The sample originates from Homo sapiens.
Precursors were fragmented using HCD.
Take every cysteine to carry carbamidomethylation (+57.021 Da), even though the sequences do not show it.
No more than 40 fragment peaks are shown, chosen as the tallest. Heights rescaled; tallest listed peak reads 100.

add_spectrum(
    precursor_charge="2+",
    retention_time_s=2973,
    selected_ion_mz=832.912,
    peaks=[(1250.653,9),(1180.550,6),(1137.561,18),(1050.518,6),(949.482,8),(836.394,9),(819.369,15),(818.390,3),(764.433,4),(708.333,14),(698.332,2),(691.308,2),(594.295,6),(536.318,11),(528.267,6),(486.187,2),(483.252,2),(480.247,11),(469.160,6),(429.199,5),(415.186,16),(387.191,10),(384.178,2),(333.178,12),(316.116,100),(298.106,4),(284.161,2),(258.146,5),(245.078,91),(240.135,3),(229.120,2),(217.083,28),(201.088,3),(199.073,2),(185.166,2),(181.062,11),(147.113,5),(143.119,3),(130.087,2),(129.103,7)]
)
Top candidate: DEAVLSTIQNNFGEK
Certainty: very high
Elemental formula: C71H113N19O27
Theoretical neutral mass: 1663.8053 Da
Explained intensity: 86%
Order not shown by the fragments: D1-E2, G13-E14
Interpreted peaks: {"y1-H2O": 129.10, "y1-NH3": 130.09, "y1": 147.11, "internal-EA": 201.09, "a2": 217.08, "b2": 245.08, "y2-H2O": 258.15, "b3-H2O": 298.11, "b3": 316.12, "y3": 333.18, "a4": 387.19, "b4": 415.19, "y4": 480.25, "b5": 528.27, "y5": 594.30, "y6-NH3": 691.31, "b7-H2O": 698.33, "y6": 708.33, "y7-H2O": 818.39, "y7-NH3": 819.37, "y7": 836.39, "y8": 949.48, "y9": 1050.52, "y10": 1137.56, "y11": 1250.65}